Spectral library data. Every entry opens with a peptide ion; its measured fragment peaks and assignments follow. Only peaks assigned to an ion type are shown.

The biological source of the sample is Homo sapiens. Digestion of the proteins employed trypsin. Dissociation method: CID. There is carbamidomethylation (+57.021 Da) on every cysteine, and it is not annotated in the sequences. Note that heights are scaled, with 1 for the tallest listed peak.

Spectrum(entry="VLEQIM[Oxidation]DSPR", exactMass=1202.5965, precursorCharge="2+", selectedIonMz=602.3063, peak_list={70.064: (0.11, "immonium P"), 72.080: (0.12, "immonium V"), 175.119: (0.50, "y1"), 272.173: (0.46, "y2"), 359.207: (0.33, "y3"), 470.266: (0.24, "b4"), 474.232: (0.33, "y4"), 557.270: (0.40, "y5-CH4SO"), 621.270: (0.48, "y5"), 734.351: (0.60, "y6"), 798.414: (0.17, "y7-CH4SO"), 862.409: (0.47, "y7"), 927.458: (0.21, "y8-CH4SO"), 974.444: (0.12, "y8-NH3"), 991.458: (1.00, "y8")})
Est. probability: 99%

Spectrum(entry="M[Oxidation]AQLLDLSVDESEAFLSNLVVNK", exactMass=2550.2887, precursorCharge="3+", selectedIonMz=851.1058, peak_list={120.083: (1.00, "immonium F"), 261.154: (0.61, "y2"), 347.142: (0.16, "b3"), 360.220: (0.58, "y3"), 459.284: (0.30, "y4"), 573.310: (0.27, "b5"), 686.416: (0.13, "y6"), 688.329: (0.25, "b6"), 773.463: (0.90, "y7"), 801.413: (0.39, "b7"), 886.547: (0.45, "y8"), 1033.622: (0.32, "y9")})
Est. probability: 99%

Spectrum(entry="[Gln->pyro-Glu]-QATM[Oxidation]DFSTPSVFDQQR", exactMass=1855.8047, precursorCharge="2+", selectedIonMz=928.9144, peak_list={175.121: (0.11, "y1"), 284.128: (0.04, "b3"), 303.180: (0.11, "y2"), 364.119: (0.14, "int(TM[Oxidation]D)"), 410.139: (0.04, "int(M[Oxidation]DF)"), 413.152: (0.17, "b4-H2O"), 431.228: (0.20, "y3"), 482.189: (0.08, "b5-CH4SO"), 497.171: (0.01, "int(M[Oxidation]DFS)"), 528.177: (0.06, "b5-H2O"), 546.182: (0.77, "b5"), 675.253: (0.04, "b6-H2O"), 693.323: (0.90, "y5"), 752.288: (0.03, "a7"), 762.278: (0.28, "b7-H2O"), 780.288: (0.23, "b7"), 792.399: (0.12, "y6"), 817.332: (0.01, "b8-CH4SO"), 863.327: (0.37, "b8-H2O"), 879.422: (0.15, "y7"), 958.462: (0.02, "y8-H2O"), 959.460: (0.06, "y8-NH3"), 1060.520: (0.02, "y9-NH3"), 1077.531: (0.73, "y9"), 1164.567: (1.00, "y10"), 1311.615: (0.12, "y11"), 1426.646: (0.09, "y12")})
Est. probability: 99%

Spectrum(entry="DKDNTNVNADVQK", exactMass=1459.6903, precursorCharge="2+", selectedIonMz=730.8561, peak_list={84.080: (0.31, "immonium K-NH3"), 129.103: (0.46, "y1-H2O"), 244.130: (0.50, "b2"), 258.146: (0.58, "y2-NH3"), 275.175: (0.71, "y2"), 341.141: (0.20, "b3-H2O"), 359.155: (0.58, "b3"), 473.195: (0.34, "b4"), 489.270: (0.36, "y4"), 560.308: (0.26, "y5"), 674.343: (0.84, "y6"), 773.425: (0.43, "y7"), 787.346: (0.41, "b7"), 887.473: (0.44, "y8"), 988.491: (0.24, "y9"), 1087.475: (0.63, "b10"), 1102.541: (0.48, "y10"), 1186.518: (0.16, "b11"), 1217.558: (1.00, "y11")})
Est. probability: 99%